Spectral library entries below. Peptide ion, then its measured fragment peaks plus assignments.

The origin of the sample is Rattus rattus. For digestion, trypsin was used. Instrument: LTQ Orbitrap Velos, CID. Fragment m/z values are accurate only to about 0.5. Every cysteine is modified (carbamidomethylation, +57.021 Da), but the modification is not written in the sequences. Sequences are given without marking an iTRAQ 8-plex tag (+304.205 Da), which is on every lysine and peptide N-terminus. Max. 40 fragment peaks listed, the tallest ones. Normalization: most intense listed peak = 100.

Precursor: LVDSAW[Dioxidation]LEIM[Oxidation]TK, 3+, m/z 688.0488
397.9 / 21;
407.0 / 21 [y4(2+)];
418.4 / 25 [b1];
451.4 / 75 [y1];
452.4 / 13 [y1+i];
504.7 / 20 [b6(2+)];
505.4 / 12;
517.4 / 36 [b2];
525.4 / 25;
552.4 / 100 [y2];
553.4 / 15 [y2+i];
561.5 / 30 [b7(2+)];
611.5 / 12;
617.5 / 25;
626.0 / 54 [b8(2+)];
632.5 / 11 [b3];
635.5 / 13;
660.7 / 51;
699.5 / 98 [y3];
700.5 / 22 [y3+i];
734.5 / 11;
756.2 / 49 [b10(2+)];
790.6 / 23 [b5];
794.5 / 19 [y4-18];
806.6 / 29 [b11(2+)];
807.6 / 22;
812.6 / 42 [y4];
879.8 / 55;
922.8 / 18;
923.6 / 14;
941.6 / 18 [y5];
1008.6 / 67 [b6];
1009.6 / 25 [b6+i];
1070.7 / 13;
1121.7 / 29 [b7];
1122.6 / 13 [b7+i];
1250.7 / 66 [b8];
1251.6 / 36 [b8+i];
1363.8 / 21 [b9];
1364.7 / 13 [b9+i]
Match confidence: highly likely, 90%